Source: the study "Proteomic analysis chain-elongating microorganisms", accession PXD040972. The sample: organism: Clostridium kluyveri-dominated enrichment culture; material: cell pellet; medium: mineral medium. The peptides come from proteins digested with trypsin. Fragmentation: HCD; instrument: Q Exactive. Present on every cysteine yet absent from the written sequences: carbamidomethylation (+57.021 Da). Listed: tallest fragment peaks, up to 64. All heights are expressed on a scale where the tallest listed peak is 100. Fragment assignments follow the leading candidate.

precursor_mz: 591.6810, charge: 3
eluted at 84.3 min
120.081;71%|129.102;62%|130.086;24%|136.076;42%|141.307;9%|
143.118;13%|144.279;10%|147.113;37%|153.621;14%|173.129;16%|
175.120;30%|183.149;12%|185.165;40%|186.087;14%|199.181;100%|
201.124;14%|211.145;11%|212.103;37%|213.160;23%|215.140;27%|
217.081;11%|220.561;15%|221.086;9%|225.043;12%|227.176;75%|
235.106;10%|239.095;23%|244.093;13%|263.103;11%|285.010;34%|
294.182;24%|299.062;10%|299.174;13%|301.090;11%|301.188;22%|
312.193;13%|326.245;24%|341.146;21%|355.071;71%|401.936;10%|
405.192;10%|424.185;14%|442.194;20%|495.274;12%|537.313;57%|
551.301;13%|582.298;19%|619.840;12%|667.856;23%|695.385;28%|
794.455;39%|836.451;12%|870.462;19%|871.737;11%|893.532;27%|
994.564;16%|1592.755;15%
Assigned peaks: 147.113 is y1 +K; 301.188 is y3 +GP; 495.274 is y5 +GH; 582.298 is y6 +S; 695.385 is y7 +L; 794.455 is y8 +V; 893.532 is y9 +V; 994.564 is y10 +T; 667.856 is y13^2 +PNE; 227.176 is b2 +II; 326.245 is b3 +V; 129.102 is y1-H2O; 130.086 is y1-NH3; 199.181 is a2; 341.146 is int PNE; 442.194 is int PNET
Call: IIVLPNETVVLSGHGPK
Probability correct: 99%
Molecular formula: C81H137N21O23 | Intensity explained: 39% | Cleavages seen: 11 of 16 | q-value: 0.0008 | Neutral mass: 1772.021 Da